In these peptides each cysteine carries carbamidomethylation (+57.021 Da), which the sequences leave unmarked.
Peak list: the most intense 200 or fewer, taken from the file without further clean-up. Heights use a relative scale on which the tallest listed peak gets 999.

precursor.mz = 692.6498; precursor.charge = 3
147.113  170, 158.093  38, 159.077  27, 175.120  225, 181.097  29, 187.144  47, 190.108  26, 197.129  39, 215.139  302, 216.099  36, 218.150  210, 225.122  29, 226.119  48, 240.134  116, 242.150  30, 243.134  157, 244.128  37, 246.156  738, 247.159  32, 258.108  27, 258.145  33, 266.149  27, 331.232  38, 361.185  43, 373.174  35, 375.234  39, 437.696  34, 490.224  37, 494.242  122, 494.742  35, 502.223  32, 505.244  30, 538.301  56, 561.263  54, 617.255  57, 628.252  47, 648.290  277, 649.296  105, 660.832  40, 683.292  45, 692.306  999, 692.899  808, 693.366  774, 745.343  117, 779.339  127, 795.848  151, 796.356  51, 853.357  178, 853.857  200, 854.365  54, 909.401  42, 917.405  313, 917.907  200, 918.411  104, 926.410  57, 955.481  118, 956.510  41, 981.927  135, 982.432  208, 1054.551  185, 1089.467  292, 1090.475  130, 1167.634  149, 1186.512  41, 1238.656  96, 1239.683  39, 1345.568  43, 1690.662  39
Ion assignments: 175.120 -> y1 +R | 246.156 -> y2 +A | 361.185 -> y3 +D | 181.097 -> y3^2 | 490.224 -> y4 +E | 561.263 -> y5 +A | 648.290 -> y6 +S | 779.339 -> y7 +M | 926.410 -> y8 +F | 1089.467 -> y9 +Y | 795.848 -> y13^2 | 853.357 -> y14^2 +D | 917.405 -> y15^2 +K | 981.927 -> y16^2 +E | 243.134 -> b2 +IE | 494.242 -> b8^2 | 158.093 -> y1-17 | 225.122 -> b2-18 | 215.139 -> a2 | 159.077 -> internal-SA | 240.134 -> internal-EK-18 | 244.128 -> internal-KD | 258.145 -> internal-EK | 373.174 -> internal-EKD | 502.223 -> internal-DTER | 247.159 -> y2 M+1 | 494.742 -> b8^2 M+1 | 649.296 -> y6 M+1 | 796.356 -> y13^2 M+1 | 853.857 -> y14^2 M+1 | 854.365 -> y14^2 M+2 | 917.907 -> y15^2 M+1 | 918.411 -> y15^2 M+2 | 982.432 -> y16^2 M+1 | 1090.475 -> y9 M+1
Best hit: IEKDTERDYFMSAEDAR, probability 99%
Elemental formula: C87H134N24O33S
Calculated monoisotopic mass: 2074.9266 Da
Backbone bonds with an ion: 13 of 16
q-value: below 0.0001
Taxon: Myxococcus xanthus
Measured neutral mass: 2074.928 Da
Residues whose order the peaks leave open: T5-D8

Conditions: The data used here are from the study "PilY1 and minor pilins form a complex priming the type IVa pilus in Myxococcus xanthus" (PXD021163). Sampled organism(s): Myxococcus xanthus DK 1622. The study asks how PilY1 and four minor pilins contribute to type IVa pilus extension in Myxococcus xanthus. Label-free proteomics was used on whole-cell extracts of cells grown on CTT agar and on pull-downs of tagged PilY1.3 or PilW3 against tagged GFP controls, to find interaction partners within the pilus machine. The enzyme used for digestion was trypsin. MS/MS acquired on Q Exactive.